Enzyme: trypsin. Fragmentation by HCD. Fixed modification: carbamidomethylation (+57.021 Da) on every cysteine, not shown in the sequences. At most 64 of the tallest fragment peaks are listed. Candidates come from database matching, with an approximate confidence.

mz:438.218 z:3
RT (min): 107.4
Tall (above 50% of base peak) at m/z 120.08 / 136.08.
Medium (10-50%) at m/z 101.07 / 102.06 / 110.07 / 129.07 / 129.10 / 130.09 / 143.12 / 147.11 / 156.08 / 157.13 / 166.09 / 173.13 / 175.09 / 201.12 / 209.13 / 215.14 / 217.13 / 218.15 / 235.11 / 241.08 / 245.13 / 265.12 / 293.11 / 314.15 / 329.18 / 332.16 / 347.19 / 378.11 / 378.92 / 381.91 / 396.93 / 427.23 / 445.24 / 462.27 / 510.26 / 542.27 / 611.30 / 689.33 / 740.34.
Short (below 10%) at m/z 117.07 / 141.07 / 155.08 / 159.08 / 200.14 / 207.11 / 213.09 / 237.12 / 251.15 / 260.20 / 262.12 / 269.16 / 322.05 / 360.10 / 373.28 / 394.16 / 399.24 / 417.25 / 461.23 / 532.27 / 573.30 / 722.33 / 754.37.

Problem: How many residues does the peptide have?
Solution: The peptide is 11 residues long.

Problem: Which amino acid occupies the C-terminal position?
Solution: K, lysine.

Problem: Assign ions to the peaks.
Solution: y1 = 147.11 | y2 = 218.15 | y3 = 347.19 | y4 = 510.26 | y5 = 611.30 | y6 = 740.34 | b2 = 245.13 | b3 = 332.16 | b4 = 445.24 | b5 = 573.30 | y1-H2O = 129.10 | y1-NH3 = 130.09 | y2-H2O = 200.14 | y2-NH3 = 201.12 | y3-H2O = 329.18 | y6-H2O = 722.33 | b3-H2O = 314.15 | b4-H2O = 427.23 | a2 = 217.13 | a4 = 417.25 | int FS-CO = 207.11 | int FS = 235.11 | int TY-CO = 237.12 | int TY = 265.12 | int YE = 293.11 | int ETY = 394.16 | Q immonium = 101.07 | E immonium = 102.06 | F immonium = 120.08 | Y immonium = 136.08

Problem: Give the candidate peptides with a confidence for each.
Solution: PFSLQETYEAK
Estimated probability: 0.99
Next best: -

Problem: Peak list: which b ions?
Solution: b2, b3, b4 and b5.